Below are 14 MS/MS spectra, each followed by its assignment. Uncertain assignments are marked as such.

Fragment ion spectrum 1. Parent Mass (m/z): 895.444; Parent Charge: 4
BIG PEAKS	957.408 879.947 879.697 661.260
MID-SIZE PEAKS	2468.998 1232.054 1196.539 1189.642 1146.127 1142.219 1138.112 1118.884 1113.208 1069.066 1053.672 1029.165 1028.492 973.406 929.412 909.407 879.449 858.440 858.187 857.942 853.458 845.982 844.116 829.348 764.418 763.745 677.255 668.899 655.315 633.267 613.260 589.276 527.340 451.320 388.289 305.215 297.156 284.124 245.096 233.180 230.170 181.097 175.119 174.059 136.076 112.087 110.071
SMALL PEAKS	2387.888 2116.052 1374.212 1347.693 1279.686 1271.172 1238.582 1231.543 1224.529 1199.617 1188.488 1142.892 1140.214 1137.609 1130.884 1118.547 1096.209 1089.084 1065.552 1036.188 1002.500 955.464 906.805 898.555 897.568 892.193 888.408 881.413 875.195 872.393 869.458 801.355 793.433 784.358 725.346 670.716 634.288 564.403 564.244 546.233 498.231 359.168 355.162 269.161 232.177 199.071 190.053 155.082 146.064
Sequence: [Acetyl]-MESRDPAQPM[Oxidation]SPGEATQSGARPADRYGLLK[TMTpro], 90%
Peak assignments: 112.087 (R-NH3 immonium), 136.076 (Y immonium), 146.064 (a1), 174.059 (b1), 284.124 (internal DPA), 297.156 (internal PAQ), 305.215 (whole tag), 355.162 (internal PGEA), 359.168 (internal SRD), 451.320 (y1), 527.340 (y6²⁺), 546.233 (b4), 564.403 (y2), 633.267 (a5), 661.260 (b5), 668.899 (y9²⁺), 764.418 (y19³⁺), 793.433 (y20³⁺), 801.355 (a7), 829.348 (b7), 845.982 (y13-NH3²⁺), 879.449 (p-CH4SO⁴⁺), 879.697 (p-CH4SO⁴⁺ isotope), 879.947 (p-CH4SO⁴⁺ 2nd isotope), 897.568 (y5), 929.412 (a8), 957.408 (b8), 1053.672 (y6), 1089.084 (y18-NH3²⁺), 1137.609 (y19-NH3²⁺), 1138.112 (y19-NH3²⁺ isotope), 1146.127 (y19²⁺), 1189.642 (y20²⁺), 1224.529 (b11-CH4SO)

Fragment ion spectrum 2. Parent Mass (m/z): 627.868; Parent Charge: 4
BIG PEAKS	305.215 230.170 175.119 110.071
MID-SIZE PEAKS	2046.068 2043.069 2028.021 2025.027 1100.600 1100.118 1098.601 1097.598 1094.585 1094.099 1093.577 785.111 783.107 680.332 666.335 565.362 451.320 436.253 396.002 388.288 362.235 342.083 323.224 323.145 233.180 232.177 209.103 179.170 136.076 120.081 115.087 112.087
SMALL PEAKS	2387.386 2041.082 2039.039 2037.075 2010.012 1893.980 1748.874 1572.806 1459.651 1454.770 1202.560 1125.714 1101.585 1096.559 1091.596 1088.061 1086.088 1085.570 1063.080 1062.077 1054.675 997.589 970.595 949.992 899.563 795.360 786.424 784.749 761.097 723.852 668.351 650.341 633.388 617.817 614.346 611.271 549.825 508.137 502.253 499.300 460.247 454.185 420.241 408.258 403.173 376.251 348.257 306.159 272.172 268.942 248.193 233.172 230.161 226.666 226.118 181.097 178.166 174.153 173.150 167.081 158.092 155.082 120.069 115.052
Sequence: [TMTpro]-MK[TMTpro]EEEQAGK[TMTpro]NK[TMTpro], 90%
Peak assignments: 305.215 (whole tag), 408.258 (a1), 436.253 (b1), 451.320 (y1), 499.300 (b3²⁺), 565.362 (y2), 997.589 (b3), 1054.675 (y4), 1125.714 (y5), 1454.770 (b7), 2041.082 (b10-NH3)

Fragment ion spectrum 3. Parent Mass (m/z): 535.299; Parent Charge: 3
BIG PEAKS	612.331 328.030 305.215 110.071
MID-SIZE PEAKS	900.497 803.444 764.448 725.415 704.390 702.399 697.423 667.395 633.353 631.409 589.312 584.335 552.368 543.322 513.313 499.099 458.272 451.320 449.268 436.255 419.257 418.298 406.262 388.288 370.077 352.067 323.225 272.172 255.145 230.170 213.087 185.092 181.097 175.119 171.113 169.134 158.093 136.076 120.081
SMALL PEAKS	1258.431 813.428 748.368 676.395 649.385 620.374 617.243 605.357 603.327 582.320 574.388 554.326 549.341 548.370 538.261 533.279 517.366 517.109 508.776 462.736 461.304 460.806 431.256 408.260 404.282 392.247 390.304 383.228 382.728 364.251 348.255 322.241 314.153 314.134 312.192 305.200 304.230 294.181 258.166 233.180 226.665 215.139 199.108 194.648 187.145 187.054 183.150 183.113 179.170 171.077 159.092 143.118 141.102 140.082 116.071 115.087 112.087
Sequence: [TMTpro]-NDVAPTLMSVPR, 99%
Peak assignments: 112.087 (R-NH3 immonium), 158.093 (y1-NH3), 175.119 (y1), 255.145 (y2-NH3), 272.172 (y2), 305.215 (whole tag), 419.257 (b1), 458.272 (y4), 589.312 (y5), 605.357 (a3), 633.353 (b3), 676.395 (a4), 702.399 (y6), 704.390 (b4), 803.444 (y7), 900.497 (y8)

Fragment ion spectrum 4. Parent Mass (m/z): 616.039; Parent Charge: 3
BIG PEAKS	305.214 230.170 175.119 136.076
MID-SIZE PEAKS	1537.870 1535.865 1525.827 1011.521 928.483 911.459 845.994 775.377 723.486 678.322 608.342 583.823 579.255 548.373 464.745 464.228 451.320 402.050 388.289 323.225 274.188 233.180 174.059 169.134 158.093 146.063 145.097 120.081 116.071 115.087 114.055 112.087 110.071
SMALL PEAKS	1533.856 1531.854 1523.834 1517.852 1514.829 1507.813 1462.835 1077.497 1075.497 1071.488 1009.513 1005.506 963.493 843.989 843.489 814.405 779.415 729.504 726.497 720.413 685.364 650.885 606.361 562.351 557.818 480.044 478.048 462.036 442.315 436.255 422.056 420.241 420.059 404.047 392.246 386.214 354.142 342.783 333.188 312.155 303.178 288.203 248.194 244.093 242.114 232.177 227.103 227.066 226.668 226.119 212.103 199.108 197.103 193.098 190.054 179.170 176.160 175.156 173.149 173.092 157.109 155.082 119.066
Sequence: [Acetyl]-MK[TMTpro]NQDK[TMTpro]K[TMTpro], 90%
Peak assignments: 146.063 (a1), 174.059 (b1), 305.214 (whole tag), 442.315 (y2²⁺), 451.320 (y1), 606.361 (b2), 963.493 (b5)

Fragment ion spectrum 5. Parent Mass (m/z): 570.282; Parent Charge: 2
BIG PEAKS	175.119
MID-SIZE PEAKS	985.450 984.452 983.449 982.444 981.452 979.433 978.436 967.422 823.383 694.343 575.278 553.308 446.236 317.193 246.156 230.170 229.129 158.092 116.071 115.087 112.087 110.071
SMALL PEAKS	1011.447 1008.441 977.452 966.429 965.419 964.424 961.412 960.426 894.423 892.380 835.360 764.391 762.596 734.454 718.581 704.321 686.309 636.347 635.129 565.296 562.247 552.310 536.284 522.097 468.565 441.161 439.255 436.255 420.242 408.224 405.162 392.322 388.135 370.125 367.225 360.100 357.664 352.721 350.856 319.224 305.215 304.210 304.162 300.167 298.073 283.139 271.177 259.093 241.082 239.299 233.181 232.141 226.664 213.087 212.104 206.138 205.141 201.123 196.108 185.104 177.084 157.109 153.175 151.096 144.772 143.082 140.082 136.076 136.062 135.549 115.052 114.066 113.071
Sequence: [TMTpro]-MEEEAAR, 90%
Peak assignments: 112.087 (R-NH3 immonium), 157.109 (y1-H2O), 158.092 (y1-NH3), 175.119 (y1), 229.129 (y2-NH3), 246.156 (y2), 300.167 (y3-NH3), 305.215 (whole tag), 317.193 (y3), 370.125 (internal EEE-H2O), 388.135 (internal EEE), 436.255 (b1), 446.236 (y4), 565.296 (b2), 575.278 (y5), 686.309 (y6-H2O), 694.343 (b3), 704.321 (y6), 823.383 (b4), 894.423 (b5)

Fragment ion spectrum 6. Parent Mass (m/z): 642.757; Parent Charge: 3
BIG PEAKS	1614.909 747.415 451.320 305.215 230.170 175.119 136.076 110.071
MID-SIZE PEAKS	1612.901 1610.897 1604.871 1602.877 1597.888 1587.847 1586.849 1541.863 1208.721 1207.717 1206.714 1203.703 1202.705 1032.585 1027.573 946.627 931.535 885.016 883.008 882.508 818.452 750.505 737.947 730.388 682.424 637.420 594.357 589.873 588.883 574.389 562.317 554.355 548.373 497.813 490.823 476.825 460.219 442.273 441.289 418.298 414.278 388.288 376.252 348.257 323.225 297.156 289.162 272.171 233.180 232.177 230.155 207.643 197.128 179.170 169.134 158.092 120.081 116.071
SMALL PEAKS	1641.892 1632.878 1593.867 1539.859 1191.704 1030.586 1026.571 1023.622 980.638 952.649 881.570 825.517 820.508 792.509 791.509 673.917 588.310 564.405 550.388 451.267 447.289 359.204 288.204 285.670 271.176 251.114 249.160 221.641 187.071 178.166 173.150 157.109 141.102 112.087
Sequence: [TMTpro]-SK[TMTpro]GVPVISVK[TMTpro], 90%
Peak assignments: 305.215 (whole tag), 441.289 (b3²⁺), 451.320 (y1), 490.823 (b4²⁺), 550.388 (y2), 588.883 (b6²⁺), 637.420 (y3), 750.505 (y4), 881.570 (b3), 946.627 (y6), 952.649 (a4), 980.638 (b4)

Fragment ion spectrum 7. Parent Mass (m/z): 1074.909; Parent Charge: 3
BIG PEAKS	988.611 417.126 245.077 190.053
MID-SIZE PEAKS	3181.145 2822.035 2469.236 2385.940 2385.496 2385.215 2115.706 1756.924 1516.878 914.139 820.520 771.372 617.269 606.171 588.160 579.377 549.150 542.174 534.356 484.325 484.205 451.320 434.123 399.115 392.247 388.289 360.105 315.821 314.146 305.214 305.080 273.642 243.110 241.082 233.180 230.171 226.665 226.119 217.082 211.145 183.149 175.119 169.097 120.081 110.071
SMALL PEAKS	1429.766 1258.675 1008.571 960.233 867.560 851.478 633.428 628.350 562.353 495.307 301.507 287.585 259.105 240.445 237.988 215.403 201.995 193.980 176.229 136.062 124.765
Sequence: [Acetyl]-M[Oxidation]DEDGLPLMGSGIDLTK[TMTpro]VPAIQQK[TMTpro], 90%
Peak assignments: 190.053 (b1), 241.082 (b2-CH4SO), 305.080 (b2), 305.214 (whole tag), 360.105 (internal DED), 417.126 (internal DEDG), 434.123 (b3), 451.320 (y1), 542.174 (b5-CH4SO), 549.150 (b4), 562.353 (y2-NH3), 579.377 (y2), 588.160 (b5-H2O), 606.171 (b5), 633.428 (internal TK[TMTpro]V), 820.520 (y4), 867.560 (y10²⁺), 988.611 (y6), 2385.215 (b20-H2O)

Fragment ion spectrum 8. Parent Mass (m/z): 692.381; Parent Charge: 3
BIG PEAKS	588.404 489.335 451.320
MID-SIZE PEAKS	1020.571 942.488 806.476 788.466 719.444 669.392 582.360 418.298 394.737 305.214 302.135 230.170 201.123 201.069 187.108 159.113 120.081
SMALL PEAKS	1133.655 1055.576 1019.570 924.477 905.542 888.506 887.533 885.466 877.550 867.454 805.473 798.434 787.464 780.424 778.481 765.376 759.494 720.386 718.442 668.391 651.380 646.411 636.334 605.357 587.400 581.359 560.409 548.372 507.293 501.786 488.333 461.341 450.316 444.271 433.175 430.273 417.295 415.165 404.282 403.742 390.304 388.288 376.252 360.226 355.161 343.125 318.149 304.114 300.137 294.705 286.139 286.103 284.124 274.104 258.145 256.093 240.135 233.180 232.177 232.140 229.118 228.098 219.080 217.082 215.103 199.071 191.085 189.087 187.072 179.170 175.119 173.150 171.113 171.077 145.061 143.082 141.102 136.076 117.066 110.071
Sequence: [TMTpro]-VVM[Oxidation]RVDFNVPM[Oxidation]K[TMTpro], 60%
Peak assignments: 120.081 (F immonium), 394.737 (b4-H2O²⁺), 403.742 (b4²⁺), 404.282 (b1), 444.271 (b5-H2O²⁺), 451.320 (y1), 501.786 (b6-H2O²⁺), 778.481 (a4), 788.466 (b4-H2O), 806.476 (b4), 877.550 (a5), 887.533 (b5-H2O), 888.506 (b5-NH3), 905.542 (b5), 1020.571 (b6), 1055.576 (y6)

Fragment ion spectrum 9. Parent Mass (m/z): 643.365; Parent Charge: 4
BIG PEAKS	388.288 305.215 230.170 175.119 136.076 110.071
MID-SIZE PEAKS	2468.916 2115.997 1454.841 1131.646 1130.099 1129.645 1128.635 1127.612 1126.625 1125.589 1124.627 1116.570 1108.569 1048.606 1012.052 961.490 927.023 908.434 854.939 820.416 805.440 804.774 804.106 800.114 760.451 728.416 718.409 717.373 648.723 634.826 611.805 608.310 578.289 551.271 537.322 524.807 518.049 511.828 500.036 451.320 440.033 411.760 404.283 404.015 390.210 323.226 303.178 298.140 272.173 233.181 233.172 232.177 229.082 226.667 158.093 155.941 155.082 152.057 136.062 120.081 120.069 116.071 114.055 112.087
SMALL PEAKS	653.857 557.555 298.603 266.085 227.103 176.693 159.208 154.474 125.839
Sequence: [Acetyl]-ADGK[TMTpro]AGDEK[TMTpro]PEK[TMTpro]SQR, 99%
Peak assignments: 112.087 (R-NH3 immonium), 114.055 (b1), 158.093 (y1-NH3), 175.119 (y1), 229.082 (b2), 303.178 (y2), 305.215 (whole tag), 390.210 (y3), 411.760 (y4²⁺), 524.807 (y6²⁺), 537.322 (y8³⁺), 718.409 (b4), 927.023 (y11²⁺), 961.490 (b7), 1048.606 (y6)

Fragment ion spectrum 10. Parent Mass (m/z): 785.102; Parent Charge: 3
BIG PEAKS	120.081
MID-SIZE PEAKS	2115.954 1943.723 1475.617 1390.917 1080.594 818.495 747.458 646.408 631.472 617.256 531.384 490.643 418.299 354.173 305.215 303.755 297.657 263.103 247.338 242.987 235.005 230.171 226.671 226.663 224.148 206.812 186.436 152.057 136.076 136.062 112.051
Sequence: [TMTpro]-LLDTAFDLDVFK[TMTpro]NFS, 90%
Peak assignments: 120.081 (F immonium), 305.215 (whole tag), 418.299 (b1), 531.384 (b2), 646.408 (b3), 747.458 (b4), 818.495 (b5), 1080.594 (b7)

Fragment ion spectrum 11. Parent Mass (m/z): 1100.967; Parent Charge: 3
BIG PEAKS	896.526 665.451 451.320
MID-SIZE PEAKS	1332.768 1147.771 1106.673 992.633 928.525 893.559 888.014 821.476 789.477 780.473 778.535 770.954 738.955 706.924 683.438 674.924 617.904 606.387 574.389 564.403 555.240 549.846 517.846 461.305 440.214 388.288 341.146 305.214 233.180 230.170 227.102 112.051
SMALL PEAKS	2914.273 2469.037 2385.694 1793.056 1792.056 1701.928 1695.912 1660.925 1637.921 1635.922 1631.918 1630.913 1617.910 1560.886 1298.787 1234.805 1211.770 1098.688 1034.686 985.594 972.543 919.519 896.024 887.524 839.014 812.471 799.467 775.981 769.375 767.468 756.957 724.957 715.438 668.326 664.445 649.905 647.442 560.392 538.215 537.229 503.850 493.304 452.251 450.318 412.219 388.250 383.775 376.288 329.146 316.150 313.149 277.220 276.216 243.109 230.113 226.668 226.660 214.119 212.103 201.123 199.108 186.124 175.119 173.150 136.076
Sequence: [TMTpro]-M[Oxidation]K[TMTpro]TILSNQTVDIPENVDITLK[TMTpro], 99%
Peak assignments: 186.124 (internal NV-CO), 199.108 (internal PE-CO), 201.123 (internal LS), 212.103 (internal QT-H2O), 214.119 (internal NV), 227.102 (internal PE), 230.113 (internal QT), 243.109 (internal NQ), 305.214 (whole tag), 316.150 (internal TVD), 329.146 (internal NVD), 341.146 (internal PEN), 440.214 (internal PENV), 451.320 (y1), 452.251 (b1), 493.304 (b3²⁺), 549.846 (b4²⁺), 555.240 (internal PENVD), 564.403 (y2), 606.387 (b5²⁺), 647.442 (y3-H2O), 649.905 (b6²⁺), 665.451 (y3), 668.326 (internal PENVDI), 706.924 (b7²⁺), 770.954 (b8²⁺), 778.535 (y4), 812.471 (b9-H2O²⁺), 821.476 (b9²⁺), 893.559 (y5), 919.519 (b11-H2O²⁺), 928.525 (b11²⁺), 985.594 (b3), 992.633 (y6), 1034.686 (b4-CH4SO), 1098.688 (b4), 1106.673 (y7), 1147.771 (b5-CH4SO), 1211.770 (b5), 1234.805 (b6-CH4SO), 1298.787 (b6), 1332.768 (y9), 1560.886 (y11), 1792.056 (b11-CH4SO), 1793.056 (b11-CH4SO isotope)

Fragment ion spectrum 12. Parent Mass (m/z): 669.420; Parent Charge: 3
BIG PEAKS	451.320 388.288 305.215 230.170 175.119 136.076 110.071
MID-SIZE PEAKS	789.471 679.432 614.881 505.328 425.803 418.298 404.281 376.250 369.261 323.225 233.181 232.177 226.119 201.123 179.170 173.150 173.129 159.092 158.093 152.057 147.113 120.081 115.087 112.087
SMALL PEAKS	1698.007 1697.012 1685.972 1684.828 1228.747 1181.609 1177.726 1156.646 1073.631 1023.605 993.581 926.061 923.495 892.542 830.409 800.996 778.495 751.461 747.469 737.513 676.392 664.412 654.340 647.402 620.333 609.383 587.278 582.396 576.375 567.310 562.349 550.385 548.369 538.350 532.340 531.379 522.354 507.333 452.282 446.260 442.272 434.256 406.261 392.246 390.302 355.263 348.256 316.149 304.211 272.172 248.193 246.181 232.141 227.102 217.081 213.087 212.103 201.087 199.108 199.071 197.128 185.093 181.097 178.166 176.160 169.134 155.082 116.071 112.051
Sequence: [TMTpro]-K[TMTpro]IYTNVK[TMTpro]ID, 90%
Peak assignments: 136.076 (Y immonium), 305.215 (whole tag), 369.261 (b1²⁺), 425.803 (b2²⁺), 507.333 (b3²⁺), 614.881 (b5²⁺), 664.412 (b6²⁺), 679.432 (y3), 737.513 (b1), 778.495 (y4), 892.542 (y5), 993.581 (y6), 1156.646 (y7), 1228.747 (b5)

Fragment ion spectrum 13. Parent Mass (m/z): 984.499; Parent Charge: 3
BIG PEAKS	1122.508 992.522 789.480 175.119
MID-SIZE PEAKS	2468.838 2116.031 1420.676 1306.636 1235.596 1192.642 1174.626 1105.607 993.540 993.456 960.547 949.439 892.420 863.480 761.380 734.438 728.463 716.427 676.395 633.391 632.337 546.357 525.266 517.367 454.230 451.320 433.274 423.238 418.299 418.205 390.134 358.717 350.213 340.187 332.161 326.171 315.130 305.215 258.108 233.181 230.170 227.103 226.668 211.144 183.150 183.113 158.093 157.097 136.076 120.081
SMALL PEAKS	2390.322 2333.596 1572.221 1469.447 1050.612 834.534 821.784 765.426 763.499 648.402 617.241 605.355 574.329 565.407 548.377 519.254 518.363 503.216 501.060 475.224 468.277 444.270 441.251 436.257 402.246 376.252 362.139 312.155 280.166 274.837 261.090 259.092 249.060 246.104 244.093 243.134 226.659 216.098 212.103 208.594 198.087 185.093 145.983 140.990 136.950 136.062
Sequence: [TMTpro]-QISTEEISPLENAIETMELTNER, 99%
Peak assignments: 157.097 (internal SP-CO), 158.093 (y1-NH3), 175.119 (y1), 183.150 (internal PL-CO), 185.093 (internal SP), 198.087 (internal TN-H2O), 211.144 (internal PL), 216.098 (internal TN), 243.134 (internal EI), 244.093 (internal EN), 259.092 (internal EE), 261.090 (internal ME), 305.215 (whole tag), 315.130 (internal ENA), 340.187 (internal PLE), 362.139 (internal ETM), 418.205 (y3), 433.274 (b1), 454.230 (internal PLEN), 475.224 (internal IETM), 518.363 (a2), 519.254 (y4), 525.266 (internal PLENA), 546.357 (b2), 632.337 (y5), 633.391 (b3), 716.427 (b4-H2O), 734.438 (b4), 761.380 (y6), 863.480 (b5), 892.420 (y7), 992.522 (b6), 1105.607 (b7), 1122.508 (y9), 1174.626 (b8-H2O), 1192.642 (b8), 1235.596 (y10), 1306.636 (y11), 1420.676 (y12)

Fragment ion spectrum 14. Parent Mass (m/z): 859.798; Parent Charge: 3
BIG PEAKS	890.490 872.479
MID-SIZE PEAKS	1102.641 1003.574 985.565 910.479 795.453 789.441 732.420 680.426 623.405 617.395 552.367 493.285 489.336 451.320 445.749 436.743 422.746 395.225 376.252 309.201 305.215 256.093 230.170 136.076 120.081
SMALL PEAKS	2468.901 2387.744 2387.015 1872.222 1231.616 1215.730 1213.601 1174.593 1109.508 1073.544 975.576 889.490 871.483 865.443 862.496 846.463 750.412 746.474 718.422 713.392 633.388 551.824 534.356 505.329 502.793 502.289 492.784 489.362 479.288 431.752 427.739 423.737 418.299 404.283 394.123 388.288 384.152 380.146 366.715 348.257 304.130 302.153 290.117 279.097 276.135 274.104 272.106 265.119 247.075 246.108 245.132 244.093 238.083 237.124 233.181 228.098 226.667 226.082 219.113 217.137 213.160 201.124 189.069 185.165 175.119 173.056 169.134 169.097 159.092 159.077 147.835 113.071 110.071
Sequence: [TMTpro]-AIQDGTIVLMGTYDDGATK[TMTpro], 99%
Peak assignments: 136.076 (Y immonium), 159.077 (internal GT), 173.056 (internal DG), 185.165 (internal IV-CO), 189.069 (internal MG), 213.160 (internal IV), 217.137 (internal LM-CO), 237.124 (internal TY-CO), 244.093 (internal QD), 245.132 (internal LM), 256.093 (internal DGT-H2O), 265.119 (internal TY), 272.106 (internal MGT-H2O), 274.104 (internal DGT), 279.097 (internal YD), 290.117 (internal MGT), 302.153 (internal LMG), 305.215 (whole tag), 348.257 (a1), 376.252 (b1), 380.146 (internal TYD), 394.123 (internal YDD), 451.320 (y1), 489.336 (b2), 534.356 (y2-H2O), 552.367 (y2), 617.395 (b3), 623.405 (y3), 680.426 (y4), 732.420 (b4), 789.441 (b5), 795.453 (y5), 862.496 (a6), 872.479 (b6-H2O), 890.490 (b6), 910.479 (y6), 975.576 (a7), 985.565 (b7-H2O), 1003.574 (b7), 1073.544 (y7), 1102.641 (b8), 1174.593 (y8), 1213.601 (y9-H2O), 1215.730 (b9), 1231.616 (y9)

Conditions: Taxonomy: Homo sapiens. Experimental condition: strain: LNCaP; material: nuclear lysate. Peptides were generated by digestion with trypsin. The mass spectrometer used was Orbitrap Exploris 480, with HCD as the fragmentation method.